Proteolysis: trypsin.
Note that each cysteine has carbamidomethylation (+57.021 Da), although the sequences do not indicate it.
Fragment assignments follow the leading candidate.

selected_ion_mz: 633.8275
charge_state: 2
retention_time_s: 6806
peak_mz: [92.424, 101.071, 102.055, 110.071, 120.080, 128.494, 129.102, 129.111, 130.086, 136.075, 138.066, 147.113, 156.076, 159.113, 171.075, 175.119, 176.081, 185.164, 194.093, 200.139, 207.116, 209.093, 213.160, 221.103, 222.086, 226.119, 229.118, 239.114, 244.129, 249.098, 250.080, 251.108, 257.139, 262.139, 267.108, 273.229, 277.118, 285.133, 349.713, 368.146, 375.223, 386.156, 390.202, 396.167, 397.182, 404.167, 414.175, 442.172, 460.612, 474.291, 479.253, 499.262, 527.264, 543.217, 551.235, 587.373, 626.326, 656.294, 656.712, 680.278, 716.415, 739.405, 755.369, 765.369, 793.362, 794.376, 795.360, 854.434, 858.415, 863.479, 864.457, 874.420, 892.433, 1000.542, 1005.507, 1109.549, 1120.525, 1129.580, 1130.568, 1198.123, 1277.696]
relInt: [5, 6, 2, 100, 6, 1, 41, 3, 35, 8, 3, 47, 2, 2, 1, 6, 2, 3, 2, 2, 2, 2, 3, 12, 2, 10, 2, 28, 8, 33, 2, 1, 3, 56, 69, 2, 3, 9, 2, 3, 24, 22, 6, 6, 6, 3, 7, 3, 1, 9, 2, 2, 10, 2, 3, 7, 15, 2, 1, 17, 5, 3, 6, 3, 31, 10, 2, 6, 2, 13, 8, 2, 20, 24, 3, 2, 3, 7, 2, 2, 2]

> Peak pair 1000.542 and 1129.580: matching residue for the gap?
The match is glutamate (E): gap 129.038, residue mass 129.043.

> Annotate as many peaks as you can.
y1+: 147.11
y2+: 262.14
y3+: 375.22
y4+: 474.29
y5+: 587.37
y6+: 716.42
y7+: 863.48
y8+: 1000.54
y9+: 1129.58
b2+: 267.11
b3+: 404.17
b4+: 551.24
b5+: 680.28
b6+: 793.36
b6++: 397.18
b7+: 892.43
b8+: 1005.51
y1-H2O+: 129.10
y1-NH3+: 130.09
y2-H2O+: 244.13
b2-H2O+: 249.10
b3-H2O+: 386.16
b7-H2O+: 874.42
a2+: 239.11
a6+: 765.37
internal LV-CO: 185.16
internal LV: 213.16
internal LD: 229.12
internal HF-CO: 257.14
internal FE: 277.12
internal HF: 285.13
internal FEL: 390.20
internal EHF-H2O: 396.17
internal EHF: 414.18
internal EHFE: 543.22
Imm-E: 102.06
Imm-H: 110.07
Imm-F: 120.08

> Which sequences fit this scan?
HEHFELVLDK (confidence 99%)

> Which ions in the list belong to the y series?
y1, y2, y3, y4, y5, y6, y7, y8 and y9.

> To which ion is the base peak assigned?
m/z 110.071: Imm-H, the immonium ion of histidine.

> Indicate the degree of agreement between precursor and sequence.
Computed m/z 633.8275, giving 0.0 ppm error.